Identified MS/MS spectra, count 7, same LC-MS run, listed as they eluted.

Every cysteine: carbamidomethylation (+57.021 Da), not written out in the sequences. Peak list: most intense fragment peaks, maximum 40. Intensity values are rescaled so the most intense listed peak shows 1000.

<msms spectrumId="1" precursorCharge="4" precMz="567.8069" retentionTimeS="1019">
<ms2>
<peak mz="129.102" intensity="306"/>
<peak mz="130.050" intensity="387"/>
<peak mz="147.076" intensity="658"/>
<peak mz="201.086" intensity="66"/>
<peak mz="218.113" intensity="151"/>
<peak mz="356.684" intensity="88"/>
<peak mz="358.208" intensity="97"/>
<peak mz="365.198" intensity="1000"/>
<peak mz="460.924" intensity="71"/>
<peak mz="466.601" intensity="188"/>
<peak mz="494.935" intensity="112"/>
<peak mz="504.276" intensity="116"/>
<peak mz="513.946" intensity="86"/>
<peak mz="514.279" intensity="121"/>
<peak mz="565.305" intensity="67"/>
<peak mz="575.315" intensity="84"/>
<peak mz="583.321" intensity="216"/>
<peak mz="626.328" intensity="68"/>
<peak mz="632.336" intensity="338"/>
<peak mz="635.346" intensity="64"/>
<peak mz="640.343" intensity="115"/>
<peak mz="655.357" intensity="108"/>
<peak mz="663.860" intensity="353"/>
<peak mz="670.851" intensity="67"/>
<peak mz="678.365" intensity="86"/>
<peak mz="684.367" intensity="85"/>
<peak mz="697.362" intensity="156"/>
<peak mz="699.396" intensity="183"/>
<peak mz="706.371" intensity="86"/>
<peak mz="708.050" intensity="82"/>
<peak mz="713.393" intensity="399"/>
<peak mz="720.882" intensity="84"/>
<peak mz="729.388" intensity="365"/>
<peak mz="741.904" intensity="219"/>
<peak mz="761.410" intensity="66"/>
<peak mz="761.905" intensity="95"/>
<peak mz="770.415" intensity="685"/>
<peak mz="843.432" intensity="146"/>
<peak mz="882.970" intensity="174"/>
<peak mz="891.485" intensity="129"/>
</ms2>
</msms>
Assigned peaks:
147.076: y1 +Q
218.113: y2 +A
504.276: y5 +KSA
575.315: y6 +A
632.336: y7 +G
729.388: y8 +P
365.198: y8^2
843.432: y10 +GG
635.346: b13^2
663.860: b14^2 +G
713.393: b15^2 +V
741.904: b16^2 +G
494.935: b16^3
770.415: b17^2 +G
513.946: b17^3
565.305: b19^3 +PG
882.970: b20^2 +A
684.367: b23^3 +KSA
708.050: b24^3 +A
130.050: y1-NH3
201.086: y2-NH3
356.684: y8-NH3^2
761.410: b17-H2O^2
761.905: b17-NH3^2
358.208: AKSA internal
514.279: b17^3 M+1
Likeliest peptide: KAAENKKKEAGGGGVGGPGAKSAAQ
Confidence in the match: 0.90
Bonds covered: 10 of 24
Protein: SERPINE1 mRNA-binding protein 1 (SERBP1, Q8NC51)
Residues: 32-56

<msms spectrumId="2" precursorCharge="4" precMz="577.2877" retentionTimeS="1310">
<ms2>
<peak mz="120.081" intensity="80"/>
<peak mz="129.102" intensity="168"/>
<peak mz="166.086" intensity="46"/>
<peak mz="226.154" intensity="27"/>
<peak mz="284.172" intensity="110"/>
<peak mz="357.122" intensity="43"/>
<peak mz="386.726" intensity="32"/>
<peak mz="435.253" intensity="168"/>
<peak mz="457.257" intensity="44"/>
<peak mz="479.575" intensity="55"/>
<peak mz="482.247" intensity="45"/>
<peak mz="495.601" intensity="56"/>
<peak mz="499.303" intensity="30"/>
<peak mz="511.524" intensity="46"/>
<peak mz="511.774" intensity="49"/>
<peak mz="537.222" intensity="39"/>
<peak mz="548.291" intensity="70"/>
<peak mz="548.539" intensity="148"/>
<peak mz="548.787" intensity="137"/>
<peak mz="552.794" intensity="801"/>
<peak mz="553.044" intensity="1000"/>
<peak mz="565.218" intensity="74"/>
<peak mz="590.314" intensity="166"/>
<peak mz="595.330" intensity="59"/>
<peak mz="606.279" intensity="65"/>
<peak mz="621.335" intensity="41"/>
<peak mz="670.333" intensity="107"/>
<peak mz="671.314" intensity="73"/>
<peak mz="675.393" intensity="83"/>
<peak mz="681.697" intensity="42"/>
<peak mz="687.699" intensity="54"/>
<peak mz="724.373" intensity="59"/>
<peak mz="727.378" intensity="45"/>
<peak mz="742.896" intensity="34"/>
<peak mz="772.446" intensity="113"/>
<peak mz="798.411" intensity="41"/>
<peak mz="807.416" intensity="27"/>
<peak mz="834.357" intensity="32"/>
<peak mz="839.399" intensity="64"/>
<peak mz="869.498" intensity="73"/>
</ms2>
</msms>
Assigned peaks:
166.086: y1 +F
675.393: y5
772.446: y6 +P
386.726: y6^2
869.498: y7 +P
435.253: y7^2
499.303: y8^2 +K
621.335: y10^2 +ED
457.257: y11^3 +K
742.896: y12^2 +D
495.601: y12^3
807.416: y13^2 +E
798.411: y13-H2O^2
482.247: b4-H3PO4
595.330: b5-H3PO4
724.373: b6-H3PO4
839.399: b7-H3PO4
670.333: b11-H3PO4^2
552.794: precursor-H3PO4^4
226.154: KP internal
120.081: imm. F
553.044: precursor-H3PO4^4 M+1
Likeliest peptide: RQQS(ph)IEDKEDKPPPRQKF
Confidence in the match: 0.90
Bonds covered: 9 of 17
Protein: Protein PRRC2B (PRRC2B, Q5JSZ5)
Residues: 477-494

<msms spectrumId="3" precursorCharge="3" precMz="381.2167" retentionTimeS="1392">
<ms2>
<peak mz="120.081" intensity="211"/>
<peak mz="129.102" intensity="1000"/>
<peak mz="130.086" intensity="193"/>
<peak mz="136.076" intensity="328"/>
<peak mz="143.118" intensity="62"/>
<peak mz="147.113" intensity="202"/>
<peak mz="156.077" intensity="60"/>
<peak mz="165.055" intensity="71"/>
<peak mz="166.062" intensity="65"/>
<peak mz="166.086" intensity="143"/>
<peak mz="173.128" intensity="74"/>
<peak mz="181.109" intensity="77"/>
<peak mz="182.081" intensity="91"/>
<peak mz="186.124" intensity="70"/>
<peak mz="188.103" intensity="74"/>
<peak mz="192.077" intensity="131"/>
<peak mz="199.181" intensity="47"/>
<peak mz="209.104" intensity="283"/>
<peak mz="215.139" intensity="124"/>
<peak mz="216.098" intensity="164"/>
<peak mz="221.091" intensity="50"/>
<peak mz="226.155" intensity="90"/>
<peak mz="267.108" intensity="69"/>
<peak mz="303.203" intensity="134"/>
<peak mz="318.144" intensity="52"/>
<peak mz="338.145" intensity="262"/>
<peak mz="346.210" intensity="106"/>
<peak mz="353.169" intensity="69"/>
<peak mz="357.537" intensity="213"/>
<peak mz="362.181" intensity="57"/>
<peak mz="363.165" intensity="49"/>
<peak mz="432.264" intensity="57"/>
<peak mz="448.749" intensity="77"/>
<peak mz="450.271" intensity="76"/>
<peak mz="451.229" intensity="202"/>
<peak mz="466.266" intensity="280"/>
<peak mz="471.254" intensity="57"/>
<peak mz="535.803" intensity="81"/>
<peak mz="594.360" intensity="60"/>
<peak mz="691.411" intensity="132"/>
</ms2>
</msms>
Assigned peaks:
147.113: y1 +K
303.203: y3 +GV
466.266: y4 +Y
594.360: y5 +K
691.411: y6 +P
346.210: y6^2
535.803: y9^2 +HEL
357.537: y9^3
209.104: b2 +AH
338.145: b3 +E
451.229: b4 +L
129.102: y1-H2O
130.086: y1-NH3
181.109: a2
221.091: YG internal
226.155: PK internal
267.108: HE internal
136.076: imm. Y
Likeliest peptide: AHELPKYGVK
Confidence in the match: 0.99
Bonds covered: 8 of 9
Protein: Large ribosomal subunit protein uL18 (RPL5, P46777)
Residues: 80-89

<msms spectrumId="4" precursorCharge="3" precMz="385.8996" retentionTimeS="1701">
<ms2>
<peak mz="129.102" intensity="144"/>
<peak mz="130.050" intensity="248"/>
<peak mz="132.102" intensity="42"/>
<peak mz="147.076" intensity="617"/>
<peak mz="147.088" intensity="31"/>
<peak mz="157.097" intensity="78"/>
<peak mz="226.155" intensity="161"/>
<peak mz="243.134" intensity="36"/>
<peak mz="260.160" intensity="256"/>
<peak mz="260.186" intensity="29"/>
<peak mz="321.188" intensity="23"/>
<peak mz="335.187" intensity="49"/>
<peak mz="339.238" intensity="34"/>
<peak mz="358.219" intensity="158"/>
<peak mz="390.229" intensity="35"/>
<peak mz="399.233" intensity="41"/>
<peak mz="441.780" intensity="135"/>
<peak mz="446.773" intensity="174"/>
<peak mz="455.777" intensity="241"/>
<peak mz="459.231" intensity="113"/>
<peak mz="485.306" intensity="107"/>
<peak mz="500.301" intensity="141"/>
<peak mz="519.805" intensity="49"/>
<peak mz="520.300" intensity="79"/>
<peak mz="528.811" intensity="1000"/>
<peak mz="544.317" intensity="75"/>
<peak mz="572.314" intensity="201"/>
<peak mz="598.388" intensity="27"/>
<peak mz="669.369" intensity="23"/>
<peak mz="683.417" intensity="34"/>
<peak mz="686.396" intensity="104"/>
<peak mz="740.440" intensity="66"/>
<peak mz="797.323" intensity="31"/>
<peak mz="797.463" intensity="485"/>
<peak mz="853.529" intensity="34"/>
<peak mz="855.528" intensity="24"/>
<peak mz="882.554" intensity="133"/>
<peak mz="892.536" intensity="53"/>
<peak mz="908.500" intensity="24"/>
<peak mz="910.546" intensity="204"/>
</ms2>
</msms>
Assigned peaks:
147.076: y1 +Q
260.160: y2 +I
485.306: y4 +PK
598.388: y5 +I
500.301: y9^2
528.811: y10^2 +G
157.097: b2 +VG
130.050: y1-NH3
243.134: y2-NH3
519.805: y10-H2O^2
520.300: y10-NH3^2
129.102: a2
226.155: PK internal
339.238: IPK internal
Likeliest peptide: VGGSTRIPKIQ
Confidence in the match: 0.99
Bonds covered: 6 of 10

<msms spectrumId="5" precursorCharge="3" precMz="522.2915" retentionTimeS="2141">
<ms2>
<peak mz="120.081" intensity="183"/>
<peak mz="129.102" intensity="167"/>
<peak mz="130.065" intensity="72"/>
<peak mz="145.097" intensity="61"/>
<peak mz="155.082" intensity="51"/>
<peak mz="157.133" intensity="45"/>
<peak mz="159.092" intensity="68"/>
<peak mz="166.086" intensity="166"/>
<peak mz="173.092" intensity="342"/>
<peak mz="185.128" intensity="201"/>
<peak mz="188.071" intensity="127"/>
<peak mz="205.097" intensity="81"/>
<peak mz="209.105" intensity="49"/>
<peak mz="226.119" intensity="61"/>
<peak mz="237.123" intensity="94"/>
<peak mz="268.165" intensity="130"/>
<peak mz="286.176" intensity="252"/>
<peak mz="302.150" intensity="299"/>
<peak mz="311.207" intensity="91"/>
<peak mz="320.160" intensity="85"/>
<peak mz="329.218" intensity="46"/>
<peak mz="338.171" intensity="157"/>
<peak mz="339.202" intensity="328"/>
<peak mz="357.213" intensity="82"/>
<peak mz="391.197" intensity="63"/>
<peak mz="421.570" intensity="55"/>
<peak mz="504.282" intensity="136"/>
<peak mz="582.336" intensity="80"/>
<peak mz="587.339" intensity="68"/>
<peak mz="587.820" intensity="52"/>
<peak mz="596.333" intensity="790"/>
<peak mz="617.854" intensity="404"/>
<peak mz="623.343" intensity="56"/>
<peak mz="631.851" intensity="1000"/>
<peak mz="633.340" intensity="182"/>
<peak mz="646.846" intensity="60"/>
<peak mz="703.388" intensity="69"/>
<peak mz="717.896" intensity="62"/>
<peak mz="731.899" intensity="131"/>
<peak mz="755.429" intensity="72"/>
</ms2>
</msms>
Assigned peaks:
205.097: y1 +W
302.150: y2 +P
646.846: y10^2
703.388: y11^2 +L
731.899: y12^2 +G
596.333: b10^2
631.851: b11^2 +A
587.820: b10-NH3^2
623.343: b11-NH3^2
159.092: imm. W
Likeliest peptide: TGLVRHERIEAPW isolated at M+1
Confidence in the match: 0.90
Bonds covered: 6 of 12
Protein: Large ribosomal subunit protein bL17m (MRPL17, Q9NRX2)
Residues: 34-46

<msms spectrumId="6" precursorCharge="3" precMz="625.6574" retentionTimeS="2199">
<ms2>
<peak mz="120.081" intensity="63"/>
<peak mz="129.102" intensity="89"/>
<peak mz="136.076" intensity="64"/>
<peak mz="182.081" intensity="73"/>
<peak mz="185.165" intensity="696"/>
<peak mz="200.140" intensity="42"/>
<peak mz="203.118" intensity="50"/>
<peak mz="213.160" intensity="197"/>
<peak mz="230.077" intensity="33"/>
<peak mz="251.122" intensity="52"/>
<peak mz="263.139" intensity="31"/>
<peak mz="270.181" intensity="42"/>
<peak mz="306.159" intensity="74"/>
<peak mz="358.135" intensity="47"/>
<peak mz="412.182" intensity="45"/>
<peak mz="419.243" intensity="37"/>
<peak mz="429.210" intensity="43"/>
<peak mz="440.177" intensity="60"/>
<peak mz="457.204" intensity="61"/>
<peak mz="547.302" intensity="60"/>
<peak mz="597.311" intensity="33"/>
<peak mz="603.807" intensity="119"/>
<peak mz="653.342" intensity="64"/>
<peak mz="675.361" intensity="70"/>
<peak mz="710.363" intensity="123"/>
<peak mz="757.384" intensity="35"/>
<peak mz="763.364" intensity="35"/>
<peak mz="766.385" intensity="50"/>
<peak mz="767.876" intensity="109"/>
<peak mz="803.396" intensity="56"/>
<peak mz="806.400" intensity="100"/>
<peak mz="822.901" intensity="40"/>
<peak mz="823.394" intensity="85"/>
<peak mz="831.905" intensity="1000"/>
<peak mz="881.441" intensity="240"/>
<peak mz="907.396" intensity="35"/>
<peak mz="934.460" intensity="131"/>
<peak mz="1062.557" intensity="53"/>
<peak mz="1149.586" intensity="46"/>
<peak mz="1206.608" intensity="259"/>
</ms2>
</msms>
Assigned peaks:
306.159: y2 +RM
419.243: y3 +I
547.302: y4 +Q
675.361: y5 +Q
806.400: y6 +M
934.460: y7 +Q
1062.557: y8 +K
1149.586: y9 +S
1206.608: y10 +G
603.807: y10^2
653.342: y11^2 +V
710.363: y12^2 +N
767.876: y13^2 +D
803.396: y14^2 +A
831.905: y15^2 +G
881.441: y16^2 +V
213.160: b2 +IV
270.181: b3 +G
822.901: y15-H2O^2
823.394: y15-NH3^2
185.165: a2
230.077: DN internal
358.135: GADN internal
Likeliest peptide: IVGADNVGSKQMQQIRM
Confidence in the match: 0.99
Bonds covered: 15 of 16

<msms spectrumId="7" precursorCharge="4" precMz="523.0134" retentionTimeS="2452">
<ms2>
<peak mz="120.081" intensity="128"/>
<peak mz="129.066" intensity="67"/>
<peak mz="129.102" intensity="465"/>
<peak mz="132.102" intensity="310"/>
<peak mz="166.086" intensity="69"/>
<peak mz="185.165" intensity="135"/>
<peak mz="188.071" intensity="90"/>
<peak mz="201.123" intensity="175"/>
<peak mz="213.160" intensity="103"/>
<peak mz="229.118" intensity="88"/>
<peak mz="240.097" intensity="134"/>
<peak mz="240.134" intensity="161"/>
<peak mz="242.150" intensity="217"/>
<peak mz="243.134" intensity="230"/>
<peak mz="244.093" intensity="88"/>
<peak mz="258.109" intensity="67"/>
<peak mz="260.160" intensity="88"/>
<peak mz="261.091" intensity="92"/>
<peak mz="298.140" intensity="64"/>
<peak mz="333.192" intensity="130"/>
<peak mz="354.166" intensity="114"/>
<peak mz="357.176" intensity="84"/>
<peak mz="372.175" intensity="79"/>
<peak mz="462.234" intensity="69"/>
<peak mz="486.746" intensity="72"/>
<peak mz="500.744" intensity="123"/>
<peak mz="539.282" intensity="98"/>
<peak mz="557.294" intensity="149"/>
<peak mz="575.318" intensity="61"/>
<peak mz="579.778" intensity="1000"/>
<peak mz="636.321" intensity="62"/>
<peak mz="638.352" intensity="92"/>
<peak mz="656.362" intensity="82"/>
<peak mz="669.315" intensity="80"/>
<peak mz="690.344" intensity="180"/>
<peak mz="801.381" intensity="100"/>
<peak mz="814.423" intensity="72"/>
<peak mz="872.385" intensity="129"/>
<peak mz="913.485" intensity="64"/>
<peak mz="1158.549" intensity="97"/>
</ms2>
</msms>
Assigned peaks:
333.192: y2 +KW
462.234: y3 +E
575.318: y4 +L
690.344: y5 +D
486.746: b11^2
1158.549: b13 +AD
579.778: b13^2
636.321: b14^2 +I
801.381: y6-NH3
913.485: y7-H2O
357.176: DIQ internal
Likeliest peptide: SAKGGRGDVGSADIQDLEKW
Confidence in the match: 0.90
Bonds covered: 7 of 19
Protein: Signal recognition particle receptor subunit beta (SRPRB, Q9Y5M8)
Residues: 247-266

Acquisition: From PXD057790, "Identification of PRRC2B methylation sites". The sample was obtained from Homo sapiens. The sample: strain: HEK 293T; extract: chymotrypsin digest. The digesting enzyme was chymotrypsin. Instrument used: Q Exactive. Fragmentation used: HCD.